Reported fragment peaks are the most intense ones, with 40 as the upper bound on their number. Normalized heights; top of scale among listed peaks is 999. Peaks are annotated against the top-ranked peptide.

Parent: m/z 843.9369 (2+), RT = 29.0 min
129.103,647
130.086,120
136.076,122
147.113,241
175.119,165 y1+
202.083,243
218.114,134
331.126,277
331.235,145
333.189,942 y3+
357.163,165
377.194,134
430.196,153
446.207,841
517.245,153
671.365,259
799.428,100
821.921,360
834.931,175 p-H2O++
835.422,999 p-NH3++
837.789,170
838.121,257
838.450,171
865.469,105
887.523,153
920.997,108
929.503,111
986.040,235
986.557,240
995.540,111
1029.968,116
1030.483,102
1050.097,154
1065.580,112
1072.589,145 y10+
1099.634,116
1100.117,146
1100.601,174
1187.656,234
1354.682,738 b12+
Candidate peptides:
  RNENTPVAILMDGTR	90%
Mods: none
Molecular formula: C69H119N23O24S
Theoretical neutral mass: 1685.8519 Da
Precursor mass error: +4.4 ppm
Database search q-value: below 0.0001
Protein: uroporphyrinogen-III C-methyltransferase (cobA, Q6LYM4)
Residues: 188-202
Looks chimeric with: NSEVKIQGDEKISNVEKAIDALK/3 at m/z 843.46, with y1+ = 147.11, b2+ = 202.08, b3+ = 331.13, y3+ = 331.24, b4+ = 430.20, b7+ = 799.43, y8+ = 887.52

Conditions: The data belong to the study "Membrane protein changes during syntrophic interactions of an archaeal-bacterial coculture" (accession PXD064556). Species in the dataset: Nitratidesulfovibrio vulgaris str. Hildenborough and Methanococcus maripaludis S2. The protein sample was treated with trypsin for digestion. Instrument: Orbitrap Exploris 480, HCD.